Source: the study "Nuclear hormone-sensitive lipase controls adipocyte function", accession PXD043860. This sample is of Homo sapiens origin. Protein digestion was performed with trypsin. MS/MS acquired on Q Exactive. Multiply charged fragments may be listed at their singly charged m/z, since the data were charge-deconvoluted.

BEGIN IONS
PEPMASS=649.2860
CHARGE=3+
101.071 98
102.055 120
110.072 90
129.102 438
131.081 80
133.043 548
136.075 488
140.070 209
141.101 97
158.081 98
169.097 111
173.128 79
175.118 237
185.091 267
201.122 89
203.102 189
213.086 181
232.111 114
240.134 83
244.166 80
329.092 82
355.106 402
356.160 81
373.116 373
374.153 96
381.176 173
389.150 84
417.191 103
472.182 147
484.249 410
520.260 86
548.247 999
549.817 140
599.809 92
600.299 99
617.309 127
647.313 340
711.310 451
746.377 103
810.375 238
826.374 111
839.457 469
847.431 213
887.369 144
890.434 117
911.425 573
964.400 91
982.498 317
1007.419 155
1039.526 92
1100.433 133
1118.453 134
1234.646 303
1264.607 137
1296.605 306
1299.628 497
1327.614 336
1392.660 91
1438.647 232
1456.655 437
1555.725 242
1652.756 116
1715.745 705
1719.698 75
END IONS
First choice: ETC[Carbamidomethyl]VEC[Carbamidomethyl]QKTVYPM[Oxidation]ER
Posterior probability: 0.99
Chemical formula: C79H128N22O29S3; Mass error: -0.9 ppm; Explained intensity: 59%; Bonds covered: 10 of 14; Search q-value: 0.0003; Measured neutral mass: 1944.836 Da; Stretches of unproven order: E1-T2, C6-Q7, P12-E14
Annotation: 101.071: imm. Q, 102.055: a1, 133.043: imm. C(cam), 136.075: imm. Y, 173.128: int. TV-CO, 175.118: y1, 201.122: int. TV, 203.102: a2, 213.086: b2-H2O, 356.160: y5^2, 373.116: b3-H2O, 389.150: int. C[Carbamidomethyl]VE, 417.191: int. C[Carbamidomethyl]QK, 472.182: b4-H2O, 484.249: y4-CH4SO, 520.260: y8^2, 548.247: y4, 647.313: y5-CH4SO, 711.310: y5, 746.377: y6-CH4SO, 810.375: y6, 847.431: y7-CH4SO, 911.425: y7, 1039.526: y8, 1118.453: b9-H2O, 1327.614: y10, 1392.660: y11-CH4SO, 1438.647: y11-H2O, 1456.655: y11, 1555.725: y12, 1715.745: y13